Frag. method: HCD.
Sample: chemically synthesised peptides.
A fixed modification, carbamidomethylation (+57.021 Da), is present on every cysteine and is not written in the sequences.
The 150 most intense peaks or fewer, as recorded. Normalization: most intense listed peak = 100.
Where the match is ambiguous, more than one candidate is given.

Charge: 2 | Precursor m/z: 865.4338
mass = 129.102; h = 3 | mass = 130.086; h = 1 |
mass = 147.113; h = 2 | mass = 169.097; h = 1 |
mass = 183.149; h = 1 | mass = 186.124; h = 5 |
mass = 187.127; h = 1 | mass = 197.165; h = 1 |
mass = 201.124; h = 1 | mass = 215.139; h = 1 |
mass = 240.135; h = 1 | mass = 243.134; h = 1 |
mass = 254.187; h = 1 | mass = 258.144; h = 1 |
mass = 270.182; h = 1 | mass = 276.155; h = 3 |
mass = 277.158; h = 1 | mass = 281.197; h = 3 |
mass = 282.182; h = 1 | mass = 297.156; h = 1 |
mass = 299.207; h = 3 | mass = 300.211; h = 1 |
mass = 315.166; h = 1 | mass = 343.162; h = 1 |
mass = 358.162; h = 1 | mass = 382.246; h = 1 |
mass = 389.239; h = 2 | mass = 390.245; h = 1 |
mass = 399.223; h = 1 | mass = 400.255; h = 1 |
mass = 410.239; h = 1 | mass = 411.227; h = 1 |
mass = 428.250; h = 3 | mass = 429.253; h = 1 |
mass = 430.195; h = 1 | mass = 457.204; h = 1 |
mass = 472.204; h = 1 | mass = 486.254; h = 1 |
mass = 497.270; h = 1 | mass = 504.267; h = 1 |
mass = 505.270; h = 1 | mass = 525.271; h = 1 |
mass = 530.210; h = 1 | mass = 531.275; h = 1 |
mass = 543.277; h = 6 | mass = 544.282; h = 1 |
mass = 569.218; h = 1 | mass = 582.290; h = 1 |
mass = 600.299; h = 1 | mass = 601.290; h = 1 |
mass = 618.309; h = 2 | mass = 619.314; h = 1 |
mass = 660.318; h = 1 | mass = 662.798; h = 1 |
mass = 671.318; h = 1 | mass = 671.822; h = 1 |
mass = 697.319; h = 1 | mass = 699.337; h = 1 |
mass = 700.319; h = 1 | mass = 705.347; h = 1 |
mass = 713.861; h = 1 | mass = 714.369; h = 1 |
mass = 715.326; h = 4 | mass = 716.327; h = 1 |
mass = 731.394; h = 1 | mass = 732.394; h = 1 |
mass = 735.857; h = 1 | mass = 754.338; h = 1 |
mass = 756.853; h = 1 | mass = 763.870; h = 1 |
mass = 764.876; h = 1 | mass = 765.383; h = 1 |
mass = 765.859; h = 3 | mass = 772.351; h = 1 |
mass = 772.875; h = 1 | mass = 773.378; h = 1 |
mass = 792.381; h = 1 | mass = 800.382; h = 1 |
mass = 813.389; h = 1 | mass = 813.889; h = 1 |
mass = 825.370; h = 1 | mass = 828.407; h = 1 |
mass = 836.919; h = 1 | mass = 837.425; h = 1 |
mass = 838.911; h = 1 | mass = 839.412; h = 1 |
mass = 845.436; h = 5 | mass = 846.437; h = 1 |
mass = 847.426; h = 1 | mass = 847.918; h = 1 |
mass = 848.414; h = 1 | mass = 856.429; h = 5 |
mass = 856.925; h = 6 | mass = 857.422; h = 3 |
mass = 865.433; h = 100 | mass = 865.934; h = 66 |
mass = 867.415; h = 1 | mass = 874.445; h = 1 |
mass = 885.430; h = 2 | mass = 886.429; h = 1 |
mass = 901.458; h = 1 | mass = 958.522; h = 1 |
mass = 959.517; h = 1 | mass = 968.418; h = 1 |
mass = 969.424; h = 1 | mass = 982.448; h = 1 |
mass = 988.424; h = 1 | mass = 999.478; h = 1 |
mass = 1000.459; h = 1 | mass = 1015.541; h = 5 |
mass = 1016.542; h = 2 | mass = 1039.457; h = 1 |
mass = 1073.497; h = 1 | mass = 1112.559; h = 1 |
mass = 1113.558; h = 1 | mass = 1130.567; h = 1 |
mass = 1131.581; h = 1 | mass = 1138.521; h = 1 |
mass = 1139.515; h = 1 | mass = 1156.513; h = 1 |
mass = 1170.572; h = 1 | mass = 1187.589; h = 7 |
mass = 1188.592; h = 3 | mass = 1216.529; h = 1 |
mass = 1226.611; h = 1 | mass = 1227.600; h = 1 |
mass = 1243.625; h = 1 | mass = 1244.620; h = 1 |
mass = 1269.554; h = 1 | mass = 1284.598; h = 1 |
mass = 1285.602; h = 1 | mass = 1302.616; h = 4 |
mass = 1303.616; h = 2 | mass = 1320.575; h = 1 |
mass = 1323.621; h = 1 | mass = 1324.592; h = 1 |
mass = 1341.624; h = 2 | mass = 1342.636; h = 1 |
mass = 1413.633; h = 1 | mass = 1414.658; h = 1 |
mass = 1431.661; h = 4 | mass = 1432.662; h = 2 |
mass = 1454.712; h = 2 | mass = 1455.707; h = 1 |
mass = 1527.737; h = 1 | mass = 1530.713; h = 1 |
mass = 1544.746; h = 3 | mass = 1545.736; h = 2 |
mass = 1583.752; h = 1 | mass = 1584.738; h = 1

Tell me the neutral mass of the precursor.
1728.853 Da, obtained as 2 × (m/z − 1.00728).

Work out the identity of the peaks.
p++ at 865.433, p++ isotope at 865.934, y11+ at 1187.589, p-NH3++ at 856.925, b5+ at 543.277, y9+ at 1015.541, y7+ at 845.436, p-H2O++ at 856.429, b2+ at 186.124, y12+ at 1302.616, y13+ at 1431.661, b7+ at 715.326, y1-H2O+ at 129.102, y14+ at 1544.746, y2+ at 276.155, b3-H2O+ at 281.197, b3+ at 299.207, y11+ isotope at 1188.592, b4+ at 428.250, p-NH3++ isotope at 857.422, b9+ at 885.430, y5+ at 618.309, y3+ at 389.239, y12+ isotope at 1303.616, b13+ at 1341.624, y1+ at 147.113, y13+ isotope at 1432.662, b14+ at 1454.712, y9+ isotope at 1016.542, y2-H2O+ at 258.144, y6+ at 731.394, y14++ at 772.875, y4+ at 504.267, y7+ isotope at 846.437, b11+ at 1112.559, y10+ at 1130.567, b15+ at 1583.752, b10+ at 999.478, y15++ at 836.919, b13++ at 671.318, b7+ isotope at 716.327, b13+ isotope at 1342.636, b5+ isotope at 544.282, b9+ isotope at 886.429, y14++ isotope at 773.378, internal-LE at 243.134, b14+ isotope at 1455.707, b9-H2O+ at 867.415, y8+ at 958.522, y7-NH3+ at 828.407, b12+ at 1226.611, y1-NH3+ at 130.086, b5-H2O+ at 525.271, b11+ isotope at 1113.558, b4-H2O+ at 410.239, b6+ at 600.299, b7-H2O+ at 697.319, b13++ isotope at 671.822, internal-LE-CO at 215.139, internal-LED at 358.162, b13-NH3++ at 662.798, y15++ isotope at 837.425, b2-NH3+ at 169.097, y5+ isotope at 619.314, b8+ at 772.351, y14-H2O++ at 763.870, internal-LND at 343.162, y6+ isotope at 732.394, b3-NH3+ at 282.182, b15++ at 792.381, internal-NLND at 457.204, a4+ at 400.255, y12-H2O+ isotope at 1285.602, y4+ isotope at 505.270, b3+ isotope at 300.211, y6-NH3+ at 714.369, b10-NH3+ at 982.448, b4+ isotope at 429.253, y11-NH3+ at 1170.572, y12-H2O+ at 1284.598, b4-NH3+ at 411.227, y3+ isotope at 390.245, b6-H2O+ at 582.290, y4-H2O+ at 486.254, b13-NH3+ at 1324.592, b2+ isotope at 187.127, internal-NDIE at 472.204, b8-H2O+ at 754.338, y8+ isotope at 959.517, b13-H2O+ at 1323.621, y2+ isotope at 277.158

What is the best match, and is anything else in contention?
GKLEDGDGINLNDIEK
Confidence in the match: firm, 99%

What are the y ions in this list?
y1, y2, y3, y4, y5, y6, y7, y8, y9, y10, y11, y12, y13, y14 and y15.

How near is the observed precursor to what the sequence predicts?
0.0 ppm, based on a calculated m/z of 865.4338.

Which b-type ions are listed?
b2, b3, b4, b5, b6, b7, b8, b9, b10, b11, b12, b13, b14 and b15.

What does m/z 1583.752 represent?
Identity of m/z 1583.752: b15+ - the first 15 residues (GKLEDGDGINLNDIE), charge 1+.